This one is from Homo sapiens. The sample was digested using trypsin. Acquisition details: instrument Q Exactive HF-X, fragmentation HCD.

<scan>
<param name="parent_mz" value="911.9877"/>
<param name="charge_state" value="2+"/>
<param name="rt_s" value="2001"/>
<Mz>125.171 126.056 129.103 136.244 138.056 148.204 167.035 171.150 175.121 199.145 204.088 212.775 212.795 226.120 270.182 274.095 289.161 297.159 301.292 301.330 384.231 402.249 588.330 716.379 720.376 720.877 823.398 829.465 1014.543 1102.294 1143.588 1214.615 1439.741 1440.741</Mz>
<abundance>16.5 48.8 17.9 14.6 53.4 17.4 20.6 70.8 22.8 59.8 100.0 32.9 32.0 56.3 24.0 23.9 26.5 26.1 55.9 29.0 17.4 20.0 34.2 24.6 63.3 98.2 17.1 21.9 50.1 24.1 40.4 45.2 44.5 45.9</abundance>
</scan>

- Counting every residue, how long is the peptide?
  Residue count: 16.

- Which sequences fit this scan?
  VVANPQAEGQLQWLNR
ID confidence: very strong, 99%
Next best: none close

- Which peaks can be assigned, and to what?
  - 175.12: y1+
- 289.16: y2+
- 402.25: y3+
- 588.33: y4+
- 716.38: y5+
- 829.47: y6+
- 1014.54: y8+
- 1143.59: y9+
- 1214.62: y10+
- 1439.74: y12+
- 720.38: y12++
- 199.15: b2+
- 270.18: b3+
- 384.23: b4+
- 171.15: a2+
- 226.12: PQ internal
- 297.16: PQA internal
- 720.88: y12++ isotope
- 1440.74: y12+ isotope

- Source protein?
  Tumor necrosis factor (TNF, P01375), residues 92 to 107.

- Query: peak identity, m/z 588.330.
  Identity of m/z 588.330: y4+ - the last 4 residues (WLNR), charge 1+.

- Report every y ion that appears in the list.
  y1, y2, y3, y4, y5, y6, y8, y9, y10 and y12.

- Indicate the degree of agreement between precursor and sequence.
  Error +6.7 ppm vs. calculated m/z 911.9816.